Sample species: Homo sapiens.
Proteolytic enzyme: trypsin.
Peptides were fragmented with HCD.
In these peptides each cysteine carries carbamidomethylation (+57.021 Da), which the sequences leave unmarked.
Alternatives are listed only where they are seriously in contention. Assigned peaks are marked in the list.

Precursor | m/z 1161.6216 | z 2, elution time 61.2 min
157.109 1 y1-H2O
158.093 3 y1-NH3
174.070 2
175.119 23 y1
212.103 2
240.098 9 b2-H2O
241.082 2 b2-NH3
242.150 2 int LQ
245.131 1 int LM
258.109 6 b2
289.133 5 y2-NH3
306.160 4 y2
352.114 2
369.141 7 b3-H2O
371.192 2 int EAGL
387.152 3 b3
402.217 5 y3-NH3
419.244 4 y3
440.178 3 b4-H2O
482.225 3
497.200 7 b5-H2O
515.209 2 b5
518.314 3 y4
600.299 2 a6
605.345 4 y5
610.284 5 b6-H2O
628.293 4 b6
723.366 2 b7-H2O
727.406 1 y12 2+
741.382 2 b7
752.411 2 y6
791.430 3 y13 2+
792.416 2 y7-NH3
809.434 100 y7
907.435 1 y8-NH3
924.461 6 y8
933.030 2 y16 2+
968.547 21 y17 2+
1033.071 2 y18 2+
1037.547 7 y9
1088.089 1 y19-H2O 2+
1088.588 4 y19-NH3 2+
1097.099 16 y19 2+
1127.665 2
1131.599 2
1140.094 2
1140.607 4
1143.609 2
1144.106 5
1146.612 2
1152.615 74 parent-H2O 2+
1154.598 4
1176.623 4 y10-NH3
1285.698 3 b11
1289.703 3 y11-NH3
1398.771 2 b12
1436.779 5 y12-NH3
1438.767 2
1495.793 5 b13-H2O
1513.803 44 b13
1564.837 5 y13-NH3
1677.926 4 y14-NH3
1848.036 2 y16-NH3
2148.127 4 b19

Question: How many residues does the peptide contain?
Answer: Number of residues: 20.

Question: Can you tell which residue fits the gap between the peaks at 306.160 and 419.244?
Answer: Observed 113.084, residue mass 113.084, matched to leucine or isoleucine (L/I).

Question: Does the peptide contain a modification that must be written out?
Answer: No reportable modification.

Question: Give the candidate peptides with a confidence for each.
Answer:
1. EQEAGLLQFLRLDGFSVLMR 0.99

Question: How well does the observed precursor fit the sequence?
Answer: By calculation the m/z is 1161.6174, which means an error of +3.6 ppm.